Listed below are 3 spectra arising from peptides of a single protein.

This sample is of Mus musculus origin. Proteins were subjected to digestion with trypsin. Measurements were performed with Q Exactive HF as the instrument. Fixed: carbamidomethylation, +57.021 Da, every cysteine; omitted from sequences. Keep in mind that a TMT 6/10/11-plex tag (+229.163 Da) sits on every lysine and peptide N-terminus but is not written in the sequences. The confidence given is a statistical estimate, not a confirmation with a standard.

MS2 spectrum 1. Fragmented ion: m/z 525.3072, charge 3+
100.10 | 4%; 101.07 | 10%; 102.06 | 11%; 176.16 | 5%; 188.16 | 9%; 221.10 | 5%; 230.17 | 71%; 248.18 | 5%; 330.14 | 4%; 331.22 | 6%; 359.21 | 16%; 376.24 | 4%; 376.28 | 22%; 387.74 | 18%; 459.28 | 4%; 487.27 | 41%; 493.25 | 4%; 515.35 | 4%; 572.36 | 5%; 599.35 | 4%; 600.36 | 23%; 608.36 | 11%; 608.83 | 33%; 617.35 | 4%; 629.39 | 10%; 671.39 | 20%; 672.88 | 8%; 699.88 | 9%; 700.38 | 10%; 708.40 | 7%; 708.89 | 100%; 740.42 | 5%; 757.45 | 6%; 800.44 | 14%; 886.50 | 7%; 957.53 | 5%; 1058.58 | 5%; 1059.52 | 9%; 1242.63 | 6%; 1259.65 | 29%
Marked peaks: y1 +K (376.28) | y4^2+ +QNR (387.74) | y8^2+ (608.36) | b1 +E (359.21) | b2 +Q (487.27) | b3 +L (600.36) | b4 +A (671.39) | b5 +E (800.44) | y2-NH3 (515.35) | y3-NH3 (629.39) | y4-NH3 (757.45) | y5-NH3 (886.50) | y6-NH3 (957.53) | y8-H2O^2+ (599.35) | a1 (331.22) | a2 (459.28) | a3 (572.36) | imm(Q) (101.07) | imm(E) (102.06) | whole tag (230.17)
Putative peptide: EQLAEQNRK, 99%

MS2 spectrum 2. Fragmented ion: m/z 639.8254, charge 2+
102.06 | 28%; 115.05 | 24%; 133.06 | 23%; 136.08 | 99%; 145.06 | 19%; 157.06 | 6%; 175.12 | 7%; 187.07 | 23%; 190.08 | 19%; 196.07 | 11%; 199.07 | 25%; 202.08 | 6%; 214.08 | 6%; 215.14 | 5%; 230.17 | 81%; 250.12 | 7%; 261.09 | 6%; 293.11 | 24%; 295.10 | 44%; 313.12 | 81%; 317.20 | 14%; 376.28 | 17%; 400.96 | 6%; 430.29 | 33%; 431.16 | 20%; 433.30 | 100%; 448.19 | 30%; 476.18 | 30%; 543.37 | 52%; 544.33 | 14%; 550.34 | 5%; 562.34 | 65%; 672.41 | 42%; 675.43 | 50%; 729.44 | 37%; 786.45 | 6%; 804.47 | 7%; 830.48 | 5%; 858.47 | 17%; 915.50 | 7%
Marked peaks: y2 +GG (133.06) | y3 +G (190.08) | b1 +S (317.20) | b2 +L (430.29) | b3 +L (543.37) | b4 +E (672.41) | b5 +G (729.44) | b6 +E (858.47) | b7 +G (915.50) | y2-H2O (115.05) | a6 (830.48) | SGG internal (202.08) | imm(E) (102.06) | whole tag (230.17)
Putative peptide: SLLEGEGSSGGG, 99%

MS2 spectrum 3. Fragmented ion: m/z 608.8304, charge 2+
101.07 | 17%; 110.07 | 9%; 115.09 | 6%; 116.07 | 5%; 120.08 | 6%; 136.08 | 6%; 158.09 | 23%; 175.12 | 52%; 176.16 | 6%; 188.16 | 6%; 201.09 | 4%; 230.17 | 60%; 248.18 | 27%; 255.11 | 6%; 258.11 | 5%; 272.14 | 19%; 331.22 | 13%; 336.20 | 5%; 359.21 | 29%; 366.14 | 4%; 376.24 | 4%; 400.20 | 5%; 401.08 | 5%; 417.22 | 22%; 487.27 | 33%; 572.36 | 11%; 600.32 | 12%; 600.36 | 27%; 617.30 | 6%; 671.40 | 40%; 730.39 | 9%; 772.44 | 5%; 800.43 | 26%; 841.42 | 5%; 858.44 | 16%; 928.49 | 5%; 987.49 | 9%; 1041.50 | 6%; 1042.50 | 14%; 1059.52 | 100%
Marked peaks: y1 +R (175.12) | y3 +QN (417.22) | y5 +AE (617.30) | y6 +L (730.39) | y7 +Q (858.44) | b1 +E (359.21) | b2 +Q (487.27) | b3 +L (600.36) | b4 +A (671.40) | b5 +E (800.43) | b6 +Q (928.49) | y1-NH3 (158.09) | y2-NH3 (272.14) | y3-NH3 (400.20) | y7-NH3 (841.42) | a1 (331.22) | a3 (572.36) | a5 (772.44) | precursor-NH3^2+ (600.32) | AE internal (201.09) | EQ internal (258.11) | imm(Q) (101.07) | whole tag (230.17)
Putative peptide: EQLAEQNR, 99%

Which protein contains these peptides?
Keratin, type I cytoskeletal 10 (KRT10, P13645, Homo sapiens).

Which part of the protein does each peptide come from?
EQLAEQNR (326-333), EQLAEQNRK (326-334), SLLEGEGSSGGG (451-462).

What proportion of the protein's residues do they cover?
The coverage comes to 21 of 584 residues, or 4%.